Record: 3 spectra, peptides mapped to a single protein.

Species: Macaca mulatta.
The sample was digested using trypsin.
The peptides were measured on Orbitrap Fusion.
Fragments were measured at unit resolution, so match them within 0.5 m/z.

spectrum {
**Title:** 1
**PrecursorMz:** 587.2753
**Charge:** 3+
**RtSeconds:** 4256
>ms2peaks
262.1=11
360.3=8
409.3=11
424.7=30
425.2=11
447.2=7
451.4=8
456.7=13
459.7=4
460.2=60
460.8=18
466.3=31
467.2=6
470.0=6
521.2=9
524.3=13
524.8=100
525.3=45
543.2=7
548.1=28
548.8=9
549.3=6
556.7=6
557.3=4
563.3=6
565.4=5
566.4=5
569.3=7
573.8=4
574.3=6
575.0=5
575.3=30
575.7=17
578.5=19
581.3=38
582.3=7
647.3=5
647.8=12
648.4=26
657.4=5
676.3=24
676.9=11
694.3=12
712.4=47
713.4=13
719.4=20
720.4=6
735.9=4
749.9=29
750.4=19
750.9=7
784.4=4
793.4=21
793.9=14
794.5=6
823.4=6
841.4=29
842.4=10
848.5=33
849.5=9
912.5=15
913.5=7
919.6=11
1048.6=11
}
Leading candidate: [TMTpro]-EDVAEAEMDGFSR (99%)
Interpreted peaks: b7 2+ (524.8), b6 2+ (460.2), y6 (712.4), y5 (581.3), b5 (848.5), y4 (466.3), b11 2+ (749.9), y7 (841.4), b3 (648.4), b10 2+ (676.3), b12 2+ (793.4), b4 (719.4), y8 (912.5), y6 M+1 (713.4), y8 2+ (456.7), y6-H2O (694.3), b9 2+ (647.8), y3 (409.3), b7 (1048.6), b6 (919.6), y2 (262.1), y7 M+1 (842.4), y9 2+ (521.2), b5 M+1 (849.5), b6-H2O 2+ (451.4), b4 2+ (360.3), y5 M+1 (582.3), y8 M+1 (913.5), b2 (549.3), y10 2+ (556.7), y4 M+1 (467.2), y7-H2O (823.4), b4 M+1 (720.4), y5-H2O (563.3), b12-H2O 2+ (784.4)

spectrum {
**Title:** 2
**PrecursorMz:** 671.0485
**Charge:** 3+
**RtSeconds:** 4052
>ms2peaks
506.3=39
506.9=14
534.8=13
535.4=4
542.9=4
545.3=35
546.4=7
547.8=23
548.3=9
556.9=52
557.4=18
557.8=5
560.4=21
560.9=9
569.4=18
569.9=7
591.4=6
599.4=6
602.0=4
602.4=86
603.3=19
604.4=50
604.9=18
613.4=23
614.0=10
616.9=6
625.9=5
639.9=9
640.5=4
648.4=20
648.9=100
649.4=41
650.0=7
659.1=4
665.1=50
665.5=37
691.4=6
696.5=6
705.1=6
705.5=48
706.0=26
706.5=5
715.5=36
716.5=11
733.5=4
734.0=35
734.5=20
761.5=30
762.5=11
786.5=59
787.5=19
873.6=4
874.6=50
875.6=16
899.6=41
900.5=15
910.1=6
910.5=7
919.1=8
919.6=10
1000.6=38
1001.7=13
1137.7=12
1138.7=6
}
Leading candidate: [TMTpro]-QSGAIIHTIALGPSADR (99%)
Interpreted peaks: b10 2+ (648.9), y6 (602.4), y8 (786.5), b8 2+ (556.9), prec-H2O 3+ (665.1), b6 (874.6), b11 2+ (705.5), y9 (899.6), b7 2+ (506.3), y10 (1000.6), y7 (715.5), y5 (545.3), b12 2+ (734.0), b5 (761.5), b9 2+ (613.4), b8-H2O 2+ (547.8), b3-NH3 or y11-H2O 2+ (560.4), b4 (648.4), y8 M+1 (787.5), y6 M+1 (603.3), y11 2+ (569.4), b6 M+1 (875.6), y9 M+1 (900.5), y10 M+1 (1001.7), y11 (1137.7), b5 M+1 (762.5), y7 M+1 (716.5), b10-H2O 2+ (639.9), b16 2+ (919.1), y5 M+1 (546.4), y12-H2O 2+ (616.9), b16-H2O 2+ (910.1), y11 M+1 (1138.7), b11-H2O 2+ (696.5), y12 2+ (625.9)

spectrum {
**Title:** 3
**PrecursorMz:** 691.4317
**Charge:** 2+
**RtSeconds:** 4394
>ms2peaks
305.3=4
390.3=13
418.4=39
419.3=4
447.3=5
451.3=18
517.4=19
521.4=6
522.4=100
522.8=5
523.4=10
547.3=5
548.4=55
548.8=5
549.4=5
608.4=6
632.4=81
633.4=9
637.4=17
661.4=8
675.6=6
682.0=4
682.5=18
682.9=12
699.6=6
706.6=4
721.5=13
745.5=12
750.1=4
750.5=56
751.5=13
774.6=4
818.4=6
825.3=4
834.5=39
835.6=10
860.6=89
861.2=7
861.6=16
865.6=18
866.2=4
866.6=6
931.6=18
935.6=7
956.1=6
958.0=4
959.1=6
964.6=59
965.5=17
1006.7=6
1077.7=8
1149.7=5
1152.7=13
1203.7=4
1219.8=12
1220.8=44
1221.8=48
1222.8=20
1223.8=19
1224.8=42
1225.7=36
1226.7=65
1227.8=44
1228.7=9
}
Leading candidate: [TMTpro]-IVDLDAK[TMTpro] (99%)
Interpreted peaks: y2 (522.4), b5 (860.6), b3 (632.4), y6 (964.6), y4 (750.5), b1 (418.4), b2 (517.4), y5 (865.6), prec-H2O 2+ (682.5), y1 (451.3), b6 (931.6), y3 (637.4), y6 M+1 (965.5), y4 M+1 (751.5), a1 (390.3), b4 (745.5), b3 M+1 (633.4), b1 M+1 (419.3)

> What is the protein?
VWFA domain-containing protein (LOC715292, F6Q2F7).

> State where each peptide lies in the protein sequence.
QSGAIIHTIALGPSADR (472-488), EDVAEAEMDGFSR (765-777), IVDLDAK (804-810).

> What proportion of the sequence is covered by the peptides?
Sequence coverage: 37/944 residues, 4%.